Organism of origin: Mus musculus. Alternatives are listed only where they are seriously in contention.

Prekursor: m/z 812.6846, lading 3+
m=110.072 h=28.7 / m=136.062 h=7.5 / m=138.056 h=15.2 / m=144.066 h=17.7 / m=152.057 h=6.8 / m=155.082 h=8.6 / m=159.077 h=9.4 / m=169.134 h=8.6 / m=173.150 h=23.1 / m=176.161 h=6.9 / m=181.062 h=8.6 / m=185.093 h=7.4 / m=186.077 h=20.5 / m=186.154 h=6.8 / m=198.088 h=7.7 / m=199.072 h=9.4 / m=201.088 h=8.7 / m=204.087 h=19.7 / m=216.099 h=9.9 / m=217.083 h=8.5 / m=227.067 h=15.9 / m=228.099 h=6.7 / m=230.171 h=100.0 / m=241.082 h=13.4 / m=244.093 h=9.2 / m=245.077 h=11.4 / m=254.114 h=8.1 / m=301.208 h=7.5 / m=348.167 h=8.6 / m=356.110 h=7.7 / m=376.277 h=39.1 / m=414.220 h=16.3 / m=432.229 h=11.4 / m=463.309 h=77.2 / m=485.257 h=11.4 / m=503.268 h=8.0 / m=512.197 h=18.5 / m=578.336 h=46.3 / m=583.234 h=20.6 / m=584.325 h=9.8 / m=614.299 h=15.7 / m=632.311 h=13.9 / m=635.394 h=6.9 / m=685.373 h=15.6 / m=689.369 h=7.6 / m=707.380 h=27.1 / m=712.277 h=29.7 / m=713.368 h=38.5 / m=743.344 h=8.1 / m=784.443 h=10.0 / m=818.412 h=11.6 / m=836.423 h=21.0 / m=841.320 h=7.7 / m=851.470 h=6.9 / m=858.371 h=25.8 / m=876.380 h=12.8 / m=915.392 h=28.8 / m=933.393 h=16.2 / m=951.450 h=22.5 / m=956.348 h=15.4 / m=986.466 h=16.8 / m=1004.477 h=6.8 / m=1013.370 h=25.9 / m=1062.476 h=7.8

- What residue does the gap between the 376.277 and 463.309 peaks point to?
  The residue matching the gap of 87.032 is serine (S), residue mass 87.032.

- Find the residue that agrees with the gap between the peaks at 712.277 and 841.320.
  Delta = 129.043; match: glutamate (E) (residue mass 129.043).

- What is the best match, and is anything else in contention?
  * [TMT6plex]-S[Phospho]DAEEDGVTGSQDEEDSK[TMT6plex]	99%

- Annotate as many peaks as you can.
  376.277 = y1, 463.309 = y2, 578.336 = y3, 707.380 = y4, 836.423 = y5, 951.450 = y6, 512.197 = b2, 583.234 = b3, 712.277 = b4, 841.320 = b5, 956.348 = b6, 1013.370 = b7, 689.369 = y4-18, 818.412 = y5-18, 1062.476 = y7-17, 414.220 = b2-98, 485.257 = b3-98, 614.299 = b4-98, 743.344 = b5-98, 858.371 = b6-98, 915.392 = b7-98, 159.077 = internal-TG, 198.088 = internal-SQ-18, 201.088 = internal-AE, 216.099 = internal-SQ, 217.083 = internal-ED-28, 227.067 = internal-ED-18, 244.093 = internal-QD, 245.077 = internal-ED, 230.171 = whole tag